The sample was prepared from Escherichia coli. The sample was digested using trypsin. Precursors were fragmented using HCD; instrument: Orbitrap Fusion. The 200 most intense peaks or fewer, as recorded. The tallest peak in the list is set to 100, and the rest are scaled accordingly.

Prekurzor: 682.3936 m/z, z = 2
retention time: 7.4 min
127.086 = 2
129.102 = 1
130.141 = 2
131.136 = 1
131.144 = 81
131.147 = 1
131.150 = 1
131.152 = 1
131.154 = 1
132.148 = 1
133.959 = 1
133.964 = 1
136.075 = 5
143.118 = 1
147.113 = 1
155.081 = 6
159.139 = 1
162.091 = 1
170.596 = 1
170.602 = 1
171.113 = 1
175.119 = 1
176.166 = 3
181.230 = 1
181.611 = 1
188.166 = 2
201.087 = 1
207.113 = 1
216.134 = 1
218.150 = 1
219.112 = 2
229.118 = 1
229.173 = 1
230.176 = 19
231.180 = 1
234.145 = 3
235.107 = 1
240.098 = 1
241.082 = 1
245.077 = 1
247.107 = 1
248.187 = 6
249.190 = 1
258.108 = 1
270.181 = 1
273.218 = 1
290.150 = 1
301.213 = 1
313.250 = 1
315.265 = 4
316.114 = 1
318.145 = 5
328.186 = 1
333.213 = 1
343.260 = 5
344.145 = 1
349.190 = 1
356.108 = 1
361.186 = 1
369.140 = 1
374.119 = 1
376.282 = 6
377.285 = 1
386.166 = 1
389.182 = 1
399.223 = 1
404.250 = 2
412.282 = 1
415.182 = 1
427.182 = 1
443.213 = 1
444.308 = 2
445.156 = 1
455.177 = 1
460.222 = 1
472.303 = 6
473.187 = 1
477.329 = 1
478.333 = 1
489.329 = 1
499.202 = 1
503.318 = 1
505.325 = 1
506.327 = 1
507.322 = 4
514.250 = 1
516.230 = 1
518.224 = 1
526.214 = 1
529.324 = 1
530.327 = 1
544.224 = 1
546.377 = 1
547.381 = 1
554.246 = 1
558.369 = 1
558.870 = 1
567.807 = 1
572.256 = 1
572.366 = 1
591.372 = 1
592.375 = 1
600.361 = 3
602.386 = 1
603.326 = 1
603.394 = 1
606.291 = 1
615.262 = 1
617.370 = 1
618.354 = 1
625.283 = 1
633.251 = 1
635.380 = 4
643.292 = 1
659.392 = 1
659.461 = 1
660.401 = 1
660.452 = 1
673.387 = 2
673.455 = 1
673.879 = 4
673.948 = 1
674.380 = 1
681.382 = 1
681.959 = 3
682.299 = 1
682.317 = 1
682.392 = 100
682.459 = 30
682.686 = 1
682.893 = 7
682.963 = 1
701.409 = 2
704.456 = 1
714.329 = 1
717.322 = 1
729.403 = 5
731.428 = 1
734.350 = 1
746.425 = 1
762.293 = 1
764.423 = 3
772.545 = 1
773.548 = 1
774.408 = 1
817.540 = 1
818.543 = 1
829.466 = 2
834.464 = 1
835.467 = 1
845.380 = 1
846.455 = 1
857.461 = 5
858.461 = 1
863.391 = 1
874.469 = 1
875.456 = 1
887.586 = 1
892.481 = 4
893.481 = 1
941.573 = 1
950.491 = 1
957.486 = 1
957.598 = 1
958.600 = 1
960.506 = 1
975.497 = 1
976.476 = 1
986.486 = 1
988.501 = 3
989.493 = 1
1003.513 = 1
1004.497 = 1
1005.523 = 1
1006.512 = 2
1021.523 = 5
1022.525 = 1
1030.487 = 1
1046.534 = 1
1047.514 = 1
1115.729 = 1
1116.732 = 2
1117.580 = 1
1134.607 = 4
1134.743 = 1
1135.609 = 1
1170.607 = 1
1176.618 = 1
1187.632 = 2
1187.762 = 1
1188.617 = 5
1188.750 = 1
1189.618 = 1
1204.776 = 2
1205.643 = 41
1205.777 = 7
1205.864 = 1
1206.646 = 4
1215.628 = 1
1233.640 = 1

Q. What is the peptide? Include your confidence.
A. {"(tmt)-LEQEQMK(tmt)": "near certain"}

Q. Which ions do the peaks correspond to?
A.
ion	m/z
reporter	130.141
reporter	131.136
reporter	131.144
reporter	131.147
reporter	131.150
reporter	131.152
a1	315.265
b1	343.260
y1	376.282
y1 iso1	377.285
a2	444.308
b2	472.303
y2	507.322
a3	572.366
b3	600.361
y3-H2O	617.370
y3-NH3	618.354
y3	635.380
precursor-H2O²⁺	673.387
precursor-NH3²⁺	673.879
precursor-NH3²⁺ iso1	674.380
precursor²⁺	682.392
precursor²⁺ iso1	682.893
a4	701.409
b4	729.403
y4-H2O	746.425
y4	764.423
a5	829.466
b5	857.461
b5 iso1	858.461
y5-H2O	874.469
y5-NH3	875.456
y5	892.481
y5 iso1	893.481
a6	960.506
b6	988.501
y6-H2O	1003.513
y6-NH3	1004.497
y6	1021.523
y6 iso1	1022.525